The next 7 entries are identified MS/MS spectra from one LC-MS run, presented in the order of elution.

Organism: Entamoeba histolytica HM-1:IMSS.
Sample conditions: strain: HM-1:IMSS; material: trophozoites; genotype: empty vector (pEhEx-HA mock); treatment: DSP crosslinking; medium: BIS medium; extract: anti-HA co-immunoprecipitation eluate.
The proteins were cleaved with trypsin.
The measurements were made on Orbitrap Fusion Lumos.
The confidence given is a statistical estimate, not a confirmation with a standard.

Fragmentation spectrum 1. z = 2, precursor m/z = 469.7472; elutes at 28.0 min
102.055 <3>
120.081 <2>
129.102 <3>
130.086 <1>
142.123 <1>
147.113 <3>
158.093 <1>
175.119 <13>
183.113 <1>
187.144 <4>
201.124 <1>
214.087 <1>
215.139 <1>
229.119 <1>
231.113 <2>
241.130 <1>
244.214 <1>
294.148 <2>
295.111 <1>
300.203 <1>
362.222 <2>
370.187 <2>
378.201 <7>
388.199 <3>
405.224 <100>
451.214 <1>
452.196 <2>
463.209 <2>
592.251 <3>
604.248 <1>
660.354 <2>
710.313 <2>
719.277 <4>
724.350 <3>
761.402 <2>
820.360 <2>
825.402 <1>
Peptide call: LTDTTIM(ox)K
P(correct): 0.90
Modifications: oxidation on M7
Error: +0.9 ppm
Peaks accounted for:
mz,ion
147.113,y1
294.148,y2
724.350,y6
825.402,y7
215.139,b2
129.102,y1-H2O
130.086,y1-NH3
660.354,y6-CH4SO
761.402,y7-CH4SO
187.144,a2

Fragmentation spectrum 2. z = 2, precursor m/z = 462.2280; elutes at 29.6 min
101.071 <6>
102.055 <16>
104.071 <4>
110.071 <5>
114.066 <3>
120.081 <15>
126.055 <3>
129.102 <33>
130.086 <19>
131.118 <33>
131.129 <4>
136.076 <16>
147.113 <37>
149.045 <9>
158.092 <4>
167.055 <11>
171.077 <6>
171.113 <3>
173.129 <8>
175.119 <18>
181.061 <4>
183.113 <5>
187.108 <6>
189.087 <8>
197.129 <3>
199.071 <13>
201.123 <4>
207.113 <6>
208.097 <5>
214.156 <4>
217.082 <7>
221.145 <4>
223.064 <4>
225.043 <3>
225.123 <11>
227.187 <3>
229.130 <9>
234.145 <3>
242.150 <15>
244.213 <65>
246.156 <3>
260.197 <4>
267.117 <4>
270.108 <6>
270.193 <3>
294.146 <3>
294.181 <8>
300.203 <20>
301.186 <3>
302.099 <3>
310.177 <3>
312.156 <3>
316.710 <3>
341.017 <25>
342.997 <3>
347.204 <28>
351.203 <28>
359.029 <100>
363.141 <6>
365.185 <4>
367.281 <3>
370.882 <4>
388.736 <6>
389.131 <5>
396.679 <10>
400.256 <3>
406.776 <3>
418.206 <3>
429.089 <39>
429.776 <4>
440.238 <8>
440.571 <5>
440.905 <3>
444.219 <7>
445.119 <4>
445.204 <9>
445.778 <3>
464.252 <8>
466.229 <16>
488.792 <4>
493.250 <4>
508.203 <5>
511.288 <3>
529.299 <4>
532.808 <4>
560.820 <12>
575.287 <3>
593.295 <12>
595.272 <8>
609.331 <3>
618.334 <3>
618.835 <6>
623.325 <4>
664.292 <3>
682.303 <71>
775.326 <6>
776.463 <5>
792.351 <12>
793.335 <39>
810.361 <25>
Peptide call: IQSEDGFK
P(correct): 0.99
Modifications: none
Error: +2.0 ppm
Peaks accounted for:
mz,ion
147.113,y1
294.181,y2
351.203,y3
466.229,y4
595.272,y5
682.303,y6
810.361,y7
242.150,b2
129.102,y1-H2O
130.086,y1-NH3
664.292,y6-H2O
792.351,y7-H2O
793.335,y7-NH3
396.679,y7-H2O²⁺
225.123,b2-NH3
312.156,b3-NH3
214.156,a2
301.186,a3
302.099,int EDG
389.131,int SEDG
101.071,imm. Q
102.055,imm. E
120.081,imm. F

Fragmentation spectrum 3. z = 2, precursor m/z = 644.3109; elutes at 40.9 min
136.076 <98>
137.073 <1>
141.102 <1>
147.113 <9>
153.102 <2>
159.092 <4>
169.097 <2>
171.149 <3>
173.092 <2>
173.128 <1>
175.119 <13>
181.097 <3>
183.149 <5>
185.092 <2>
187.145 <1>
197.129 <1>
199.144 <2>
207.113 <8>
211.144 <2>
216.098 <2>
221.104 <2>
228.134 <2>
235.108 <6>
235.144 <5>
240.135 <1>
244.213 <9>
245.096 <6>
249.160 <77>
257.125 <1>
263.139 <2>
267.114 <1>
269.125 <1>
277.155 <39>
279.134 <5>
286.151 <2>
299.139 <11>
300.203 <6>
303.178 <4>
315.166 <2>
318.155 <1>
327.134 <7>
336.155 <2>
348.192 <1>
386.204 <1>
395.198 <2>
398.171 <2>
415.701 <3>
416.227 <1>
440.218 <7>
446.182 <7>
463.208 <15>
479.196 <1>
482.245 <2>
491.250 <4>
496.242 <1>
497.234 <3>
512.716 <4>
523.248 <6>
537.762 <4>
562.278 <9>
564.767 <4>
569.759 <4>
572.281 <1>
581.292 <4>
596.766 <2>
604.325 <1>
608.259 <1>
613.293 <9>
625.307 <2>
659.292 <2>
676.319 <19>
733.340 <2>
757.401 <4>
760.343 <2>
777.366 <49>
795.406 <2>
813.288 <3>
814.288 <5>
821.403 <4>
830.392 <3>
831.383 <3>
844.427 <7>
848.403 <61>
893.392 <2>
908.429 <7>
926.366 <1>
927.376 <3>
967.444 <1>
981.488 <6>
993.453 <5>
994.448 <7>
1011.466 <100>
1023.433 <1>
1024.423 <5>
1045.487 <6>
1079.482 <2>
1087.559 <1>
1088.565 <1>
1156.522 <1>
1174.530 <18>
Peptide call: IYYATNVC(cam)QR
P(correct): 0.99
Modifications: carbamidomethylation on C8
Error: -0.4 ppm
Peaks accounted for:
mz,ion
175.119,y1
303.178,y2
463.208,y3
562.278,y4
676.319,y5
777.366,y6
848.403,y7
1011.466,y8
1174.530,y9
277.155,b2
440.218,b3
286.151,y2-NH3
446.182,y3-NH3
659.292,y5-NH3
760.343,y6-NH3
830.392,y7-H2O
831.383,y7-NH3
415.701,y7-H2O²⁺
993.453,y8-H2O
994.448,y8-NH3
497.234,y8-H2O²⁺
1156.522,y9-H2O
249.160,a2
173.092,int AT
207.113,int YA-CO
216.098,int TN
235.108,int YA
299.139,int YY-CO
315.166,int TNV
327.134,int YY
336.155,int YAT
386.204,int ATNV
398.171,int YYA
136.076,imm. Y

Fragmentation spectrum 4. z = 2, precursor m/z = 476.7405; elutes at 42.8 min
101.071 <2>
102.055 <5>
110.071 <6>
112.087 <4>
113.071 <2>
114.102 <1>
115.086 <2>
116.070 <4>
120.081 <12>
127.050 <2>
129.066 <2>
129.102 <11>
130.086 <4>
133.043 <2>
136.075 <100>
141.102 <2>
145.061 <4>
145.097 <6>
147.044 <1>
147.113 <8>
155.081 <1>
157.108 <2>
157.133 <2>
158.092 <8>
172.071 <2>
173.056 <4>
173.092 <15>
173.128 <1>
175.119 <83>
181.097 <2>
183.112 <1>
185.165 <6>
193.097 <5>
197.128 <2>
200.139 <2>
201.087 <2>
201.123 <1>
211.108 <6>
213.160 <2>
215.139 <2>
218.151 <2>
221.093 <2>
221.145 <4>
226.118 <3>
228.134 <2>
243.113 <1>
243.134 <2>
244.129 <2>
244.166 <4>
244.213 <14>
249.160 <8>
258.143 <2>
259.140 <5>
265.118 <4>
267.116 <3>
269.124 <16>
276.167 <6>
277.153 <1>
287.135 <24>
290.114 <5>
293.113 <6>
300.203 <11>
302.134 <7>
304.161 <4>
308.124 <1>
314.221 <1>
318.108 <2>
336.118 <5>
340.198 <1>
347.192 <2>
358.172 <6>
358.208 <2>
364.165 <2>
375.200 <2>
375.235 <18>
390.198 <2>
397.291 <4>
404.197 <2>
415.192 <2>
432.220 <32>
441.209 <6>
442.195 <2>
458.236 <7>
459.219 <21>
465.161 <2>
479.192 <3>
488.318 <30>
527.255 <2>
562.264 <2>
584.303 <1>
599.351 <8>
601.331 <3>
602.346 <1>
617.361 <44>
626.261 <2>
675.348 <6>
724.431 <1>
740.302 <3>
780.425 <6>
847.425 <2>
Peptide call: DGYEIVTR
P(correct): 0.99
Modifications: none
Error: +0.3 ppm
Peaks accounted for:
mz,ion
175.119,y1
276.167,y2
375.235,y3
488.318,y4
617.361,y5
780.425,y6
173.056,b2
336.118,b3
465.161,b4
157.108,y1-H2O
158.092,y1-NH3
259.140,y2-NH3
358.208,y3-NH3
599.351,y5-H2O
318.108,b3-H2O
145.061,a2
308.124,a3
173.128,int VT-CO
183.112,int VT-H2O
185.165,int IV-CO
193.097,int GY-CO
201.123,int VT
213.160,int IV
215.139,int EI-CO
221.093,int GY
243.134,int EI
265.118,int YE-CO
293.113,int YE
102.055,imm. E
112.087,imm. R-NH3
136.075,imm. Y

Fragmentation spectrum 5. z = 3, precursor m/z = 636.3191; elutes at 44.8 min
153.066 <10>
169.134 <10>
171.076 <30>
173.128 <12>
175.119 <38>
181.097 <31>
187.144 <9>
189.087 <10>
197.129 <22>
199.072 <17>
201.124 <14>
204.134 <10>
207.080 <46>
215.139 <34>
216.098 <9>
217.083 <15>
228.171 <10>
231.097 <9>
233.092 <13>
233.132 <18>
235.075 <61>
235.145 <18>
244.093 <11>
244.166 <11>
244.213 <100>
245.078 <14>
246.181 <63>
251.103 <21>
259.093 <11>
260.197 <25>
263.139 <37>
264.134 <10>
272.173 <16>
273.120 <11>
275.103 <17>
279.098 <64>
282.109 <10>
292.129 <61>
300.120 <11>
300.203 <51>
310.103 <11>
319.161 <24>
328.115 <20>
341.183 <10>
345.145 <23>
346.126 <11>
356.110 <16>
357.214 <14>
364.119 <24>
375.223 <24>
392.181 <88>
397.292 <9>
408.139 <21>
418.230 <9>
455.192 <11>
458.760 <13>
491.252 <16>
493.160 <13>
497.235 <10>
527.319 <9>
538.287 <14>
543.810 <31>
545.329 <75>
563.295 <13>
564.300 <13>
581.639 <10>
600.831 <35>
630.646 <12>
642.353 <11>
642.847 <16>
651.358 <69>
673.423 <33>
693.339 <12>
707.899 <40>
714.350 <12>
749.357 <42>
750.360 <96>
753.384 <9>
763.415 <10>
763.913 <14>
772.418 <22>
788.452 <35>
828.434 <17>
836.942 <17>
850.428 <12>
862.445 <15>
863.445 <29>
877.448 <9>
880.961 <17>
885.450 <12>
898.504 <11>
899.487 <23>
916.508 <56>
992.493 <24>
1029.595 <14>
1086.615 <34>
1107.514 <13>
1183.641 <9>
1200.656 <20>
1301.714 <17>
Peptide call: M(ox)SEELTNGLQDKPSTLK
P(correct): 0.99
Modifications: oxidation on M1
Error: +0.1 ppm
Peaks accounted for:
mz,ion
260.197,y2
545.329,y5
673.423,y6
788.452,y7
916.508,y8
458.760,y8²⁺
1029.595,y9
1086.615,y10
543.810,y10²⁺
1200.656,y11
600.831,y11²⁺
1301.714,y12
651.358,y12²⁺
707.899,y13²⁺
772.418,y14²⁺
836.942,y15²⁺
235.075,b2
364.119,b3
493.160,b4
527.319,y5-H2O
898.504,y8-H2O
899.487,y8-NH3
1183.641,y11-NH3
642.353,y12-H2O²⁺
642.847,y12-NH3²⁺
763.415,y14-H2O²⁺
763.913,y14-NH3²⁺
828.434,y15-NH3²⁺
171.076,b2-CH4SO
300.120,b3-CH4SO
207.080,a2
630.646,parent-NH3³⁺
273.120,int TNG
328.115,int SEE-H2O
341.183,int DKP
346.126,int SEE

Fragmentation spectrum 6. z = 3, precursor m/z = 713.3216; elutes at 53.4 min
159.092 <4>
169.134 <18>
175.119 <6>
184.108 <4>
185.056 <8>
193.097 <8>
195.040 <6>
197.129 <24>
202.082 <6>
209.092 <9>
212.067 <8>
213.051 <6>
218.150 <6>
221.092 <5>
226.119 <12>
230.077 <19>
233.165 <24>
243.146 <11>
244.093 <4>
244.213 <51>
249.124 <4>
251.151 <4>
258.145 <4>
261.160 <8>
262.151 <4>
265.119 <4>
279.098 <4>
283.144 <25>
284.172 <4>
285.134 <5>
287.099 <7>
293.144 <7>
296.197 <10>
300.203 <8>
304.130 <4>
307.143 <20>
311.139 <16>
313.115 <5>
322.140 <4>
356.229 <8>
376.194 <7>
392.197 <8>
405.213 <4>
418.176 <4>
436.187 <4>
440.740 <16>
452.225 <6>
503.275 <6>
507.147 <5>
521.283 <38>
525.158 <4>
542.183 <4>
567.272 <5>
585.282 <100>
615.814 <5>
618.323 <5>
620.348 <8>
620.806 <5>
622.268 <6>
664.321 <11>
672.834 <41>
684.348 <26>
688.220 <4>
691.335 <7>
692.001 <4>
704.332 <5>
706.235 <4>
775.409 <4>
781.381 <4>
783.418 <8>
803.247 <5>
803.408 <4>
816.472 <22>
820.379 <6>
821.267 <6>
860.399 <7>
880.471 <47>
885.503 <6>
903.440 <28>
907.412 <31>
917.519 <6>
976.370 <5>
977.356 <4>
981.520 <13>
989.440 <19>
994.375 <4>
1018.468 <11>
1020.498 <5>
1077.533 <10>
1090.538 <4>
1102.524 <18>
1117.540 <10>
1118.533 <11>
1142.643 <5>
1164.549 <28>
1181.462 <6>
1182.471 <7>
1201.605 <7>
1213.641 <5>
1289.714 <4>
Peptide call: DNGDGTYDVGYTPVVPGM(ox)HK
P(correct): 0.99
Modifications: oxidation on M18
Error: +0.3 ppm
Peaks accounted for:
mz,ion
284.172,y2
585.282,y5
293.144,y5²⁺
684.348,y6
783.418,y7
880.471,y8
440.740,y8²⁺
981.520,y9
1201.605,y11
230.077,b2
287.099,b3
994.375,b10
521.283,y5-CH4SO
620.348,y6-CH4SO
816.472,y8-CH4SO
917.519,y9-CH4SO
860.399,y16-NH3²⁺
212.067,b2-H2O
213.051,b2-NH3
542.183,b6-H2O
706.235,b7-NH3
821.267,b8-NH3
976.370,b10-H2O
977.356,b10-NH3
202.082,a2
296.197,int PVV
304.130,int GTY-H2O
322.140,int GTY
Apparently also in the isolation window: IFSGISEEVNSSR/2 at m/z 712.85, with y1 175.119, b2 261.160, y2 262.151, b4 405.213, y6 691.335, y7 820.379, y8 907.412, y9 1020.498, y11 1164.549

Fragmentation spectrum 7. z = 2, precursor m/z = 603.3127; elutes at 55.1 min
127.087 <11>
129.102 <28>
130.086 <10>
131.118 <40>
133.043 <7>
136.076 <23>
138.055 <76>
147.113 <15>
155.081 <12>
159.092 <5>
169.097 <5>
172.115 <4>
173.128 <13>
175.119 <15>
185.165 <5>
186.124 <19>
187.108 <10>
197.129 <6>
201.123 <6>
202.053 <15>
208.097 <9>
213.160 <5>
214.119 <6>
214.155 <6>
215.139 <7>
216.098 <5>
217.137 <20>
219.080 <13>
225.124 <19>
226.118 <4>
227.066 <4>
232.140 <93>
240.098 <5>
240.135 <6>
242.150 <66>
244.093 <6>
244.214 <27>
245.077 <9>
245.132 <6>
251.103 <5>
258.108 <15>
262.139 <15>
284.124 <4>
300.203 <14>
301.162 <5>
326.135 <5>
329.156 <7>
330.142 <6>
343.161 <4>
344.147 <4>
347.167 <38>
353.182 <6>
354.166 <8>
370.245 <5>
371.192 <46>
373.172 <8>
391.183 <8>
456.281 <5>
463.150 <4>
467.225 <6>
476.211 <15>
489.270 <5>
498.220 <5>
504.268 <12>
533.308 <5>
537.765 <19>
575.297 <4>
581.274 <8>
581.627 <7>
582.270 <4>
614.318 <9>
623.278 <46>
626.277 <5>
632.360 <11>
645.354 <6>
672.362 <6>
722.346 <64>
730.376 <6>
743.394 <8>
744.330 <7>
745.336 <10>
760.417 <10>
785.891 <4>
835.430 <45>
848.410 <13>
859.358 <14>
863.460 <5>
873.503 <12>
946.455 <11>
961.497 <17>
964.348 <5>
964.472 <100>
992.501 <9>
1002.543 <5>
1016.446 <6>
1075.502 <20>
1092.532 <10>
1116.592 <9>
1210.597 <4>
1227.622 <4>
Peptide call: NVEAFGVINDK
P(correct): 0.85
Modifications: none
Error: +1.7 ppm
Peaks accounted for:
mz,ion
147.113,y1
262.139,y2
489.270,y4
645.354,y6
863.460,y8
992.501,y9
214.119,b2
343.161,b3
129.102,y1-H2O
130.086,y1-NH3
326.135,b3-NH3
186.124,a2
Apparently also in the isolation window: AM(ox)EDVQNEIQKIEDK/3 at m/z 602.62, with b2 219.080, y3 391.183, b4 463.150, y4 504.268, y5 632.360, y6 760.417, y7 873.503, y8 1002.543, y9 1116.592